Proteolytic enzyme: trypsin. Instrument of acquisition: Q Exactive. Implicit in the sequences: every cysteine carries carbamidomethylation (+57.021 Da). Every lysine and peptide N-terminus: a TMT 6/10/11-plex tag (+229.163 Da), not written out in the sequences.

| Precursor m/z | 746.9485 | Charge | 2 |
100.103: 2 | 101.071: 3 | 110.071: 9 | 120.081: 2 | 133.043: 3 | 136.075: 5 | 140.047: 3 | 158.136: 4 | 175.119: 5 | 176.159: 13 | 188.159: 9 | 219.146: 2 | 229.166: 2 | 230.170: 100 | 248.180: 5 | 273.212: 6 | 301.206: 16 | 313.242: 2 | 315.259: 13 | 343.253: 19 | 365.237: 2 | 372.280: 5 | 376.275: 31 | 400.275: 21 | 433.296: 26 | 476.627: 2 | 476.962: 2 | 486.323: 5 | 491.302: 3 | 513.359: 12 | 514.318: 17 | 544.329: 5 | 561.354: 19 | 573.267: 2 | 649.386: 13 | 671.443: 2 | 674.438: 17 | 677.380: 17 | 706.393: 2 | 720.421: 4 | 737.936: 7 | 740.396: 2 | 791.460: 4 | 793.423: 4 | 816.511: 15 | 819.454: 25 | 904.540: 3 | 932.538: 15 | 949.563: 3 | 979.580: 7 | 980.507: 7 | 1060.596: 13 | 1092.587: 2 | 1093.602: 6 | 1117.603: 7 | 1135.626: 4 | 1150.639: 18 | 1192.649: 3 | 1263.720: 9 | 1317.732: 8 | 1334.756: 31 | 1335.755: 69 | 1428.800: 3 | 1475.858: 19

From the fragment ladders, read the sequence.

Converting the precursor at m/z 746.9485 (2+) to neutral mass gives 1491.882 Da.

In the y series, reading runs from the C-terminus and begins at water plus a proton (19.018):
y1 376.275: +357.257 = K(+229.16)
y2 433.296: +57.021 = G
y3 561.354: +128.058 = Q
y4 674.438: +113.084 = L/I
y6 816.511: +142.073 = a gap consistent with A + A
y7 979.580: +163.069 = Y
y9 1150.639: +171.059 = a gap that fits G + N (order open)
Between the last y ion and the whole peptide (MH+): 342.25 = L/I with the terminal +229.16

b series, N-terminal end first, starting from the mass of a proton (1.007):
b1 343.253: +342.246 = L/I with the terminal +229.16
b2 400.275: +57.022 = G
b3 514.318: +114.043 = N
b4 677.380: +163.062 = Y
b6 819.454: +142.074 = a gap consistent with A + A
b7 932.538: +113.084 = L/I
b8 1060.596: +128.058 = Q
Step from the last b ion to MH+ less water: 414.28 = a gap that fits G + K(+229.16) (order open)

These singly charged ions give only part of the sequence: LGNY{142.074}LQGK. Read L as L or I.

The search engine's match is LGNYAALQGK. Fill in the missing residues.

The gap of 142.074 is AA, calculated 142.074.
The peptide's calculated mass is 1491.882 Da.

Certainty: almost certain, 99%
Marked peaks: 376.275: y1 | 433.296: y2 | 561.354: y3 | 674.438: y4 | 816.511: y6 | 979.580: y7 | 1150.639: y9 | 343.253: b1 | 400.275: b2 | 514.318: b3 | 677.380: b4 | 819.454: b6 | 932.538: b7 | 1060.596: b8 | 544.329: y3-17 | 315.259: a1 | 372.280: a2 | 486.323: a3 | 649.386: a4 | 791.460: a6 | 904.540: a7 | 737.936: precursor-18^2+ | 101.071: imm Q | 136.075: imm Y | 230.170: intact tag